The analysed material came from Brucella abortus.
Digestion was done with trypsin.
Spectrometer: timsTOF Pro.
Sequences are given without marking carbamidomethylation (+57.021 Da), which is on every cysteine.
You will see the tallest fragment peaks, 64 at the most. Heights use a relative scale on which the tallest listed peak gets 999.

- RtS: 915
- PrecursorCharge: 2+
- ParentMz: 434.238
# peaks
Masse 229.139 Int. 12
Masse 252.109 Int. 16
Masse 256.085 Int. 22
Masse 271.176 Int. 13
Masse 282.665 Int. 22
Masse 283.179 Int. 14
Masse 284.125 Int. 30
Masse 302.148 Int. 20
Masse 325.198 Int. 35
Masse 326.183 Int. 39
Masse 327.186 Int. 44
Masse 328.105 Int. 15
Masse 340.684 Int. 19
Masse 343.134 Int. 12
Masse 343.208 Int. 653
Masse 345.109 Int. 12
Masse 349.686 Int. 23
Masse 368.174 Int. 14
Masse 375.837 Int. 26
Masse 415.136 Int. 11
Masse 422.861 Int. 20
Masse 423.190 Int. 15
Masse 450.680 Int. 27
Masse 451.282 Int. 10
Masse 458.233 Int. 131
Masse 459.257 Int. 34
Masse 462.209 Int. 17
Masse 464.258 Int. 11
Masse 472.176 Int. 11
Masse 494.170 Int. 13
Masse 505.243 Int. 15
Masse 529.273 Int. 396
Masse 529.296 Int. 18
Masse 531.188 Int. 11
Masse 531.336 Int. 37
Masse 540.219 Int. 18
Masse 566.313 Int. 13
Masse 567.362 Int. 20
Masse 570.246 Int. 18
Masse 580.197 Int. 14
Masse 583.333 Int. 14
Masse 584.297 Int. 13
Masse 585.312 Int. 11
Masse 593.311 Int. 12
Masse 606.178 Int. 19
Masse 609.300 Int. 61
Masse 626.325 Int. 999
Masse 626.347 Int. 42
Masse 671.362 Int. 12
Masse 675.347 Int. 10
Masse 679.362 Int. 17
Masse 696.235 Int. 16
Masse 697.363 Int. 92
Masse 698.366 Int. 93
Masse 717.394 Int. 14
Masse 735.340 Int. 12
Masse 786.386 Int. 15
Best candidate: GLAPADPAR (0.99)
Formula: C37H62N12O12
Calculated monoisotopic mass: 866.4610 Da
Cleavages seen: 5 of 8
Marked peaks:
ion	m/z
int PAD	284.125
y3-H2O	325.198
y3-NH3	326.183
y3	343.208
y4	458.233
y5	529.273
y6-NH3	609.300
y6	626.325
b8-H2O	675.347
y7	697.363